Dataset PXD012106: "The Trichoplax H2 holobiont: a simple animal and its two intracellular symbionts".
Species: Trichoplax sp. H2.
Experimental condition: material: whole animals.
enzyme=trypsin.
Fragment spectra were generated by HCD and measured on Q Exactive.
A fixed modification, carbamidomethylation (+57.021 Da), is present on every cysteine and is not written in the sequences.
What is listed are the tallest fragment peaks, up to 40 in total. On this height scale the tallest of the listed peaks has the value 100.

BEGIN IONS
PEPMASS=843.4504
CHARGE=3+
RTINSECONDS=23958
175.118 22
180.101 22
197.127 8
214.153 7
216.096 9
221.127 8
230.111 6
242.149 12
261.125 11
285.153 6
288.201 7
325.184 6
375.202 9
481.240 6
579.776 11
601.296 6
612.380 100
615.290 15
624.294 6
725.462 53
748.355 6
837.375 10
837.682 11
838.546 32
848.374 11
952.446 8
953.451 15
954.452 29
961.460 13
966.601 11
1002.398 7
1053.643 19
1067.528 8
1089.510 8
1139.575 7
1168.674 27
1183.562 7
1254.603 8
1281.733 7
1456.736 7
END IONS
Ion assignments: 612.380 y5; 725.462 y6; 838.546 y7; 1168.674 y10; 175.118 y1; 1053.643 y9; 615.290 b11-H2O++; 961.460 b8; 242.149 int(QI); 848.374 b7; 261.125 b2; 966.601 y8; 579.776 b10-H2O++; 837.375 b15-NH3++; 216.096 int(QS); 1089.510 b9; 197.127 b2-CH4SO; 1281.733 y11; 214.153 int(QI-CO); 288.201 y2; 624.294 b11++; 325.184 int(LPN); 481.240 b8++
Best match: LM(ox)SDKEQIQSAIDSQILPNLIR
Probability correct: 0.99
Modifications: oxidation on M2 | Formula: C108H186N30O37S | Precursor error: -0.9 ppm | Cleavages seen: 13 of 21 | Protein match: Importin subunit alpha (TRIADDRAFT_56212, B3RXH6) | Residues: 360-381 | Order not fixed by the main ion series: L1-M2, S3-Q7, S10-A11, P18-L20